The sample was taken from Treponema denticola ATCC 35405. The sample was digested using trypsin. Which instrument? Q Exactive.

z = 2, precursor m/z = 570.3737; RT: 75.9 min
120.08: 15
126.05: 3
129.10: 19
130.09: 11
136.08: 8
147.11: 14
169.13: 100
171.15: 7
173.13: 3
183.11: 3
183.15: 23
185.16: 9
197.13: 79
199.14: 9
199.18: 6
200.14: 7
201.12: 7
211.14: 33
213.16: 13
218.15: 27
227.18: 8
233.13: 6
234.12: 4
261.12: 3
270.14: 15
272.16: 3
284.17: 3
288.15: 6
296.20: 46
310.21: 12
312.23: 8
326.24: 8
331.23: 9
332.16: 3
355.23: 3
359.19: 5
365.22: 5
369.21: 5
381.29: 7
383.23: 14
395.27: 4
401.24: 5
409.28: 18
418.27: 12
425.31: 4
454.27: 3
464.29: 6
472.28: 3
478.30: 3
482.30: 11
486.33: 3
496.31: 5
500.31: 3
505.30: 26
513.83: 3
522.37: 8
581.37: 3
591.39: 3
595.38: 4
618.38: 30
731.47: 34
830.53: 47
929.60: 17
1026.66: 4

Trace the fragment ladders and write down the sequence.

The precursor m/z of 570.3737 at charge 2+ translates to a neutral mass of 1138.733 Da.

Here is the y series, read from the C-terminus and starting from water plus a proton (19.018):
y1 147.11: +128.09 = K
y2 218.15: +71.04 = A
y3 331.23: +113.08 = L/I
y4 418.27: +87.04 = S
y5 505.30: +87.03 = S
y6 618.38: +113.08 = L/I
y7 731.47: +113.09 = L/I
y8 830.53: +99.06 = V
y9 929.60: +99.07 = V
y10 1026.66: +97.06 = P
Gap from the last y ion to MH+: 113.08 = L/I

The b ions, taken from the N-terminus, build up from a proton (1.007):
b2 211.14: +210.13 = possibly L/I + P
b3 310.21: +99.07 = V
b4 409.28: +99.07 = V
b5 522.37: +113.09 = L/I

IPVVILSSIAK, calculated mass 1138.733 Da, is the peptide that was matched. Telling L from I takes more than these masses.

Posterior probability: 0.99
Fragment annotation: 169.13 int. PV-CO, 197.13 int. PV, 830.53 y8, 296.20 int. PVV, 731.47 y7, 211.14 b2, 618.38 y6, 218.15 y2, 505.30 y5, 183.15 a2, 129.10 y1-H2O, 409.28 b4, 929.60 y9, 270.14 int. LSS-H2O, 147.11 y1, 213.16 int. VI, 418.27 y4, 310.21 b3, 130.09 y1-NH3, 331.23 y3, 185.16 int. VI-CO, 199.14 int. VV, 312.23 int. VVI, 227.18 int. IL, 522.37 b5, 326.24 int. VIL, 381.29 a4, 171.15 int. VV-CO, 200.14 y2-H2O, 201.12 y2-NH3, 199.18 int. IL-CO, 288.15 int. LSS, 359.19 int. SSIA, 401.24 y4-NH3, 1026.66 y10, 425.31 int. VVIL, 513.83 y10(2+), 272.16 int. SIA